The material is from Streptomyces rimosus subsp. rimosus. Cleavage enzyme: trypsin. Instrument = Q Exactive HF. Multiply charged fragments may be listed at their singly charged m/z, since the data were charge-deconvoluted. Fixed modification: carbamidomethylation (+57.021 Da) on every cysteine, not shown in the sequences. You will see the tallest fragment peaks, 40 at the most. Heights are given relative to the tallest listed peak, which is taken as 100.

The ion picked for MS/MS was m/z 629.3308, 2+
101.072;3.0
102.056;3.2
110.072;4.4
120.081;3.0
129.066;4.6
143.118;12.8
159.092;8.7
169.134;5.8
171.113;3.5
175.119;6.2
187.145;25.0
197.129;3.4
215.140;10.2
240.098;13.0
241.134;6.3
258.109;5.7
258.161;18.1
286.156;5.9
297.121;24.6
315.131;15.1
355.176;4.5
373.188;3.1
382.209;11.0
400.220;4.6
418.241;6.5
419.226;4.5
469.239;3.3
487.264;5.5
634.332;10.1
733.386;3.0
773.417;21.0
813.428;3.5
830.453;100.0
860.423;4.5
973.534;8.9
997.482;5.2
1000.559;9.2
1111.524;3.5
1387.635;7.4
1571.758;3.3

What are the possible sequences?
{"EQGIPVFGPSAR": "confident, 99%"}

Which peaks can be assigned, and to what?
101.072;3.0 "immonium Q"
102.056;3.2 "a1"
110.072;4.4 "n/a"
120.081;3.0 "immonium F"
129.066;4.6 "n/a"
143.118;12.8 "int. GI-CO"
159.092;8.7 "n/a"
169.134;5.8 "int. PV-CO"
171.113;3.5 "int. GI"
175.119;6.2 "y1"
187.145;25.0 "n/a"
197.129;3.4 "int. PV"
215.140;10.2 "n/a"
240.098;13.0 "b2-H2O"
241.134;6.3 "n/a"
258.109;5.7 "b2"
258.161;18.1 "n/a"
286.156;5.9 "n/a"
297.121;24.6 "b3-H2O"
315.131;15.1 "b3"
355.176;4.5 "n/a"
373.188;3.1 "n/a"
382.209;11.0 "n/a"
400.220;4.6 "n/a"
418.241;6.5 "n/a"
419.226;4.5 "n/a"
469.239;3.3 "n/a"
487.264;5.5 "y5"
634.332;10.1 "y6"
733.386;3.0 "n/a"
773.417;21.0 "n/a"
813.428;3.5 "y8-NH3"
830.453;100.0 "y8"
860.423;4.5 "n/a"
973.534;8.9 "n/a"
997.482;5.2 "n/a"
1000.559;9.2 "y10"
1111.524;3.5 "n/a"
1387.635;7.4 "n/a"
1571.758;3.3 "n/a"